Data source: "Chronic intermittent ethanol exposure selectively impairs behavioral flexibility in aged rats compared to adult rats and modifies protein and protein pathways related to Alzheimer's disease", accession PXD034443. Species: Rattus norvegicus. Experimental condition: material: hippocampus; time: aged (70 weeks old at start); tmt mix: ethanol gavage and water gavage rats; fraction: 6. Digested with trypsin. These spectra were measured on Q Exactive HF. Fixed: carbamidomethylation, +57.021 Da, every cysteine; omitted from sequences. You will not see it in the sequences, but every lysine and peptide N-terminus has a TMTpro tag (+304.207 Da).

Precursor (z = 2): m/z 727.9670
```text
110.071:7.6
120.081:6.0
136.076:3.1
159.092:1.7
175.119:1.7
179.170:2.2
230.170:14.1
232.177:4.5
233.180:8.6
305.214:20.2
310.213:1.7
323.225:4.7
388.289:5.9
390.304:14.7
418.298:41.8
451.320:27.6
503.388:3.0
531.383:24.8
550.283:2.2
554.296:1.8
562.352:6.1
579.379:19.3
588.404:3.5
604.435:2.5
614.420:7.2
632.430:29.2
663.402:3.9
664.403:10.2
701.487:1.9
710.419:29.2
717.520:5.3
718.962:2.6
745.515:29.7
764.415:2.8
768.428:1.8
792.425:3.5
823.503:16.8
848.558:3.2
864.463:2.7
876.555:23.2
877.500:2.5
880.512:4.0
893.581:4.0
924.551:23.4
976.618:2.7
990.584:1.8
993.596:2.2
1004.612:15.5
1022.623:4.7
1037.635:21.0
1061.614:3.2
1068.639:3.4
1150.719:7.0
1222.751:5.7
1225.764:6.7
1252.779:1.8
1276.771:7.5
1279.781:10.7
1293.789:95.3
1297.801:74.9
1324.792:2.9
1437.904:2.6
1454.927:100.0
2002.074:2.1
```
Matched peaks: 451.320: y1 | 579.379: y2 | 710.419: y3 | 823.503: y4 | 924.551: y5 | 1037.635: y6 | 418.298: b1 | 531.383: b2 | 632.430: b3 | 745.515: b4 | 876.555: b5 | 1004.612: b6 | 562.352: y2-17 | 614.420: b3-18 | 390.304: a1 | 503.388: a2 | 604.435: a3 | 717.520: a4 | 848.558: a5 | 976.618: a6 | 718.962: prec-18^2+ | 1454.927: prec | 305.214: whole tag
Interpretation: LLTLMQK (0.99)
Mods: only the fixed ones | Molecular formula: C54[13C]14H121N11[15N]4O16S | Calculated monoisotopic mass: 1453.9188 Da | Error: +0.5 ppm | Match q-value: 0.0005 | Protein: Uridine 5'-monophosphate synthase (Umps, A0ABK0M2N2) | Residues: 243-249 | Species: Rattus norvegicus | Stretches of unproven order: none